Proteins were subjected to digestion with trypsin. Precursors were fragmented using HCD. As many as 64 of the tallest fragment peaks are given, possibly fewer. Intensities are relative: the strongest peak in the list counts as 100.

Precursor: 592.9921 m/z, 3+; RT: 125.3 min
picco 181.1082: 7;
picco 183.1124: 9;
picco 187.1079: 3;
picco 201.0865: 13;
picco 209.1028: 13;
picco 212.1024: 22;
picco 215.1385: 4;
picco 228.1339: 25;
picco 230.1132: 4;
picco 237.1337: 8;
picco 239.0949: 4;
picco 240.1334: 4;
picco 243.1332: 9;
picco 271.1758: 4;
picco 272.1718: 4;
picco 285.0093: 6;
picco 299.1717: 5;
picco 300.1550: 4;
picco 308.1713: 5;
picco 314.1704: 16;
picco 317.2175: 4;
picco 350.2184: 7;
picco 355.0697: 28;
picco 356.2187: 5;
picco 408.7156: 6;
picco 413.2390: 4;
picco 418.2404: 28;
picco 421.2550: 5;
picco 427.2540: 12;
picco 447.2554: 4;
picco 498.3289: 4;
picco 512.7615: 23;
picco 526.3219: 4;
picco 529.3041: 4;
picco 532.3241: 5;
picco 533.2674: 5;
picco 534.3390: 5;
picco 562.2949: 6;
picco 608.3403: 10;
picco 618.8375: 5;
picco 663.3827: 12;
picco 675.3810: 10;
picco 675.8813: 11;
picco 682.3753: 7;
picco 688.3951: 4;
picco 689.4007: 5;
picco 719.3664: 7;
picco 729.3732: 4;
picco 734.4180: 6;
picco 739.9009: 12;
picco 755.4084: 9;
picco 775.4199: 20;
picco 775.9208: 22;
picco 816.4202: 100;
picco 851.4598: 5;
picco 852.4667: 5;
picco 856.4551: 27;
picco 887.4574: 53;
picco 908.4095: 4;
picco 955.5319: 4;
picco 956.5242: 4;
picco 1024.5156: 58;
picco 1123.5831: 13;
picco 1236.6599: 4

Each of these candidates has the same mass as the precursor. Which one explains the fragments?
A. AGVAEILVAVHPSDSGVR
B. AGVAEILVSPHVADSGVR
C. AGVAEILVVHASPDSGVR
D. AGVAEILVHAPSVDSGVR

AGVAEILVHAPSVDSGVR (D). b and y ions matched: 13 for A, 13 for B, 13 for C and 17 for D.

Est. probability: 99%
Interpreted peaks:
181.1082: HA-CO internal
187.1079: SV internal
201.0865: AE internal
209.1028: HA internal
215.1385: EI-CO internal
228.1339: b3
237.1337: VH internal
243.1332: EI internal
271.1758: a4
299.1717: b4
300.1550: VAE internal
308.1713: VHA internal
314.1704: AEI internal
350.2184: LVH internal
356.2187: EIL internal
408.7156: y8++
413.2390: VAEI internal
418.2404: y4
421.2550: LVHA internal
427.2540: AEIL internal
512.7615: y10++
533.2674: y5
562.2949: y11++
618.8375: y12++
675.3810: y13++
675.8813: y13++ M+1
719.3664: y7
739.9009: y14++
775.4199: y15++
775.9208: y15++ M+1
816.4202: y8
887.4574: y9
1024.5156: y10
1123.5831: y11
1236.6599: y12
Probable second peptide in the scan: LDKEPVIEYLQSNVK (3+), giving y4 447.2554, b6 682.3753, y6 688.3951, y7 851.4598